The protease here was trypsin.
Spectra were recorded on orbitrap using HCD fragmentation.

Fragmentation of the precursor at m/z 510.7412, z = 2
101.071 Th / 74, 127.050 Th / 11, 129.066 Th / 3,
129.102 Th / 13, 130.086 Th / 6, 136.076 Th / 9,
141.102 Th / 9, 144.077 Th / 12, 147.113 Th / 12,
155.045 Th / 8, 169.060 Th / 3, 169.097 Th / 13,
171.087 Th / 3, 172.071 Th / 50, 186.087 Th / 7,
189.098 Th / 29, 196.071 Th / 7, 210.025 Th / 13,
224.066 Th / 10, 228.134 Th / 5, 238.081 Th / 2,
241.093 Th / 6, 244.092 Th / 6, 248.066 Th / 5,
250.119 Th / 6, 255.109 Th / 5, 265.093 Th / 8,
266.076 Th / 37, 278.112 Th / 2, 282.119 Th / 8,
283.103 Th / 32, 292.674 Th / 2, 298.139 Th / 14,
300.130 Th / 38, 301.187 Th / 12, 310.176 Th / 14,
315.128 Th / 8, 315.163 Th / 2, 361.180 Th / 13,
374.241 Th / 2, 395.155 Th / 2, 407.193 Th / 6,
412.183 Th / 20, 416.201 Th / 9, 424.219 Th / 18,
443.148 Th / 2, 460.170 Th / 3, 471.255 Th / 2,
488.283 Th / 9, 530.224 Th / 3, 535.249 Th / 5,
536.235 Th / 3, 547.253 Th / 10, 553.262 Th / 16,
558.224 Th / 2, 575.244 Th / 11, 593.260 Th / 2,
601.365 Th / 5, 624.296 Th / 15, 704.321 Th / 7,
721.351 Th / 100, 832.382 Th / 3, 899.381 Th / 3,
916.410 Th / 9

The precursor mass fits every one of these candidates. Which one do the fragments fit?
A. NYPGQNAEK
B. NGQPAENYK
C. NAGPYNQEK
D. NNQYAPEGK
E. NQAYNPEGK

Candidate B, NGQPAENYK. Matched b and y ions: 2 for A, 9 for B, 2 for C, 1 for D and 1 for E.

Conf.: 99%
Matched peaks: 147.113 y1; 310.176 y2; 424.219 y3; 553.262 y4; 624.296 y5; 721.351 y6; 361.180 y6²⁺; 172.071 b2; 300.130 b3; 129.102 y1-H2O; 130.086 y1-NH3; 407.193 y3-NH3; 535.249 y4-H2O; 536.235 y4-NH3; 704.321 y6-NH3; 832.382 y7-NH3; 416.201 y7-H2O²⁺; 155.045 b2-NH3; 282.119 b3-H2O; 283.103 b3-NH3; 144.077 a2; 141.102 internal PA-CO; 169.097 internal PA; 186.087 internal GQ; 244.092 internal EN; 250.119 internal NY-CO; 278.112 internal NY; 298.139 internal PAE; 315.128 internal AEN; 412.183 internal PAEN; 575.244 internal PAENY; 101.071 immonium Q; 136.076 immonium Y